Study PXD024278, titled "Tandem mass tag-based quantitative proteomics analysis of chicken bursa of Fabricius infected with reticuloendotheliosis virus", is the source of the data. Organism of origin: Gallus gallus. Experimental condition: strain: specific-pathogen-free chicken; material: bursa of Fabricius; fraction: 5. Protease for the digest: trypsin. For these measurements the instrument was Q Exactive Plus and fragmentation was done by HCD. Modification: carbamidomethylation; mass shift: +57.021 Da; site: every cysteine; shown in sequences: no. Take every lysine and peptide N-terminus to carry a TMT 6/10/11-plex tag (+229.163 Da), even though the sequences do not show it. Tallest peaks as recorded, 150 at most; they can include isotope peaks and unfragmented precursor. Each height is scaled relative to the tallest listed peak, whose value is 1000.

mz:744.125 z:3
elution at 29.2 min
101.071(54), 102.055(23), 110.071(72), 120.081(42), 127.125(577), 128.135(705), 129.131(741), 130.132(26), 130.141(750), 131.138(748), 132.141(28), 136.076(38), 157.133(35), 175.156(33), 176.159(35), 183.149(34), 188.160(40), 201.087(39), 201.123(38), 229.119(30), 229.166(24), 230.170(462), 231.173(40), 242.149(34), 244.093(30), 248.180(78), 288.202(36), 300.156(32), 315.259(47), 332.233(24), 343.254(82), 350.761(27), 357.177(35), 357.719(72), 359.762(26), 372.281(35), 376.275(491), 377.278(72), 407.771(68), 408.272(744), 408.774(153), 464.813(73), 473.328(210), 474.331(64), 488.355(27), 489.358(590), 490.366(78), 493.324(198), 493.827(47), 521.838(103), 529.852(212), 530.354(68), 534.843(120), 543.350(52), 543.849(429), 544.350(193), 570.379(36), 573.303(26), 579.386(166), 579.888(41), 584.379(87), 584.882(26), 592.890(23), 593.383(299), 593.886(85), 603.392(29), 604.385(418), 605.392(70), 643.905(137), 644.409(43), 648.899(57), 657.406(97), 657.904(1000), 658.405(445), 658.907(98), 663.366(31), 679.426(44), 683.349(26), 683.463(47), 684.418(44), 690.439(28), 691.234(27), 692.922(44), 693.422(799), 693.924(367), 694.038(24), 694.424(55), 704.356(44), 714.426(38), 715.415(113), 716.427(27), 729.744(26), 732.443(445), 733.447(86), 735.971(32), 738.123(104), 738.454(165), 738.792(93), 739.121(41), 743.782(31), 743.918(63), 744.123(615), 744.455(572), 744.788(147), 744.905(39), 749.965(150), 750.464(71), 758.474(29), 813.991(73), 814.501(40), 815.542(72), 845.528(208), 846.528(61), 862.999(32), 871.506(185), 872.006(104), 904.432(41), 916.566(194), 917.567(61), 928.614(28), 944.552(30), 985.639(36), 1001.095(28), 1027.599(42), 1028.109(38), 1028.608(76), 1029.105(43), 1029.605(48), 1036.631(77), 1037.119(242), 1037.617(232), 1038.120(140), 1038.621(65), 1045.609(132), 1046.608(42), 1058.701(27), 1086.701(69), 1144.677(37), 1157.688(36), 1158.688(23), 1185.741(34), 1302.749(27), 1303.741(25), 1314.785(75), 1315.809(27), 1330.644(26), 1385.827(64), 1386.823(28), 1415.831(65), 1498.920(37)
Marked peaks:
  376.275 y1
  489.358 y2
  604.385 y3
  732.443 y4
  845.528 y5
  916.566 y6
  1045.609 y7
  1144.677 y8
  1302.749 y10
  1415.831 y11
  944.552 y13^2+
  343.254 b1
  350.761 b2^2+
  815.542 b3
  408.272 b3^2+
  928.614 b4
  464.813 b4^2+
  985.639 b5
  493.324 b5^2+
  1086.701 b6
  543.849 b6^2+
  593.383 b7^2+
  657.904 b8^2+
  1385.827 b9
  693.422 b9^2+
  1498.920 b10
  749.965 b10^2+
  813.991 b11^2+
  871.506 b12^2+
  715.415 y4-NH3
  1027.599 y7-H2O
  534.843 b6-H2O^2+
  584.379 b7-H2O^2+
  648.899 b8-H2O^2+
  684.418 b9-H2O^2+
  862.999 b12-NH3^2+
  315.259 a1
  1058.701 a6
  738.123 precursor-H2O^3+
  738.454 precursor-NH3^3+
  744.123 precursor^3+
  201.087 internal EA
  201.123 internal TV
  229.119 internal DL
  242.149 internal LQ
  244.093 internal QN[Deamidated]
  300.156 internal VEA
  357.177 internal LQN[Deamidated]
  101.071 immonium Q
  102.055 immonium E
  230.170 intact tag
  127.125 tag reporter
  128.135 tag reporter
  129.131 tag reporter
  130.132 tag reporter
  130.141 tag reporter
  131.138 tag reporter
  132.141 tag reporter isotope
  231.173 intact tag isotope
  377.278 y1 isotope
  408.774 b3^2+ isotope
  490.366 y2 isotope
  493.827 b5^2+ isotope
  544.350 b6^2+ isotope
  584.882 b7-H2O^2+ isotope
  593.886 b7^2+ isotope
  605.392 y3 isotope
  658.405 b8^2+ isotope
  658.907 b8^2+ 2nd isotope
  693.924 b9^2+ isotope
  694.424 b9^2+ 2nd isotope
  733.447 y4 isotope
  738.792 precursor-NH3^3+ isotope
  739.121 precursor-NH3^3+ 2nd isotope
  744.455 precursor^3+ isotope
  744.788 precursor^3+ 2nd isotope
  750.464 b10^2+ isotope
  846.528 y5 isotope
  872.006 b12^2+ isotope
  917.567 y6 isotope
  1046.608 y7 isotope
  1303.741 y10 isotope
  1386.823 b9 isotope
What it could be:
1. IKDLGTVEALQN[Deamidated]LK - very high
Modified residues: deamidation on N12; Formula: C92[13C]12H179N20[15N]3O29; Share of listed intensity explained: 80%; Bonds covered: 13 of 13; Neutral mass: 2229.353 Da; Residues whose order the peaks leave open: none